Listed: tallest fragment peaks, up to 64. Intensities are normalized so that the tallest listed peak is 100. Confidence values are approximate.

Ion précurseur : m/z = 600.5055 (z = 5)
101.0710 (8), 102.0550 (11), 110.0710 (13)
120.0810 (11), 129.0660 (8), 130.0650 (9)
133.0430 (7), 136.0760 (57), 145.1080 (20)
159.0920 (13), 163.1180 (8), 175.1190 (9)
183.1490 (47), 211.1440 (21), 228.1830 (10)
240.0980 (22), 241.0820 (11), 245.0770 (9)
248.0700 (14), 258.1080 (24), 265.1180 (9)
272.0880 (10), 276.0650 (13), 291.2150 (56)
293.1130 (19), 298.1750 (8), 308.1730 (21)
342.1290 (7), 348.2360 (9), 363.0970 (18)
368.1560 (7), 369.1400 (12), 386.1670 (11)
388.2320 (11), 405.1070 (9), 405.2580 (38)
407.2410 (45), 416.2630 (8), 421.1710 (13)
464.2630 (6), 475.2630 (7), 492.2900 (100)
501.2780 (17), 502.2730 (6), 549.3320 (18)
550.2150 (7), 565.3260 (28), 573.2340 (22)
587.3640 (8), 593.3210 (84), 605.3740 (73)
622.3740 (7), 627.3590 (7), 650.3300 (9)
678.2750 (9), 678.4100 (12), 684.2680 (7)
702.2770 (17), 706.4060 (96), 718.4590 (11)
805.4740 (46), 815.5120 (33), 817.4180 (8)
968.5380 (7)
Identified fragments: Q immonium 101.07; E immonium 102.06; C(cam) immonium 133.04; Y immonium 136.08; whole tag 145.11; W immonium 159.09; PL-CO internal 183.15; PL internal 211.14; EQ-H2O internal 240.10; DE internal 245.08; SC(+57.02) internal 248.07; EQ internal 258.11; YE-CO internal 265.12; C(+57.02)D internal 276.07; y1 291.22; YE internal 293.11; PLS internal 298.18; b1 308.17; DEP internal 342.13; SC(+57.02)D internal 363.10; QEQ-H2O internal 368.16; QEQ internal 386.17; y2-NH3 388.23; C(+57.02)DE internal 405.11; y2 405.26; b2 407.24; YEQ internal 421.17; y7-NH3^2 464.26; y3-NH3 475.26; y3 492.29; YEQE internal 550.22; a3 565.33; PLSC(+57.02)D internal 573.23; y4-H2O 587.36; b3 593.32; y4 605.37; a4 678.41; PLSC(+57.02)DE internal 702.28; b4 706.41; y5 718.46; b5 805.47; y6 815.51; b6 968.54
Likeliest peptide: (+144.10)-YVWLVYEQEQPLSC(+57.02)DEPILSNK(+144.10), 99%
Modified residues: an iTRAQ 4-plex tag on the N-terminus, carbamidomethylation on C14 and an iTRAQ 4-plex tag on K22; Elemental formula: C131[13C]6H208N30[15N]2O41S; Matched intensity: 84%; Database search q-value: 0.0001; Measured neutral mass: 2997.491 Da

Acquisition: Organism(s): Mus musculus. The sample: material: sperm; itraq mix: Cmtm4 knockout and wild type. The protease used was trypsin. Measurements were performed with Q Exactive as the instrument.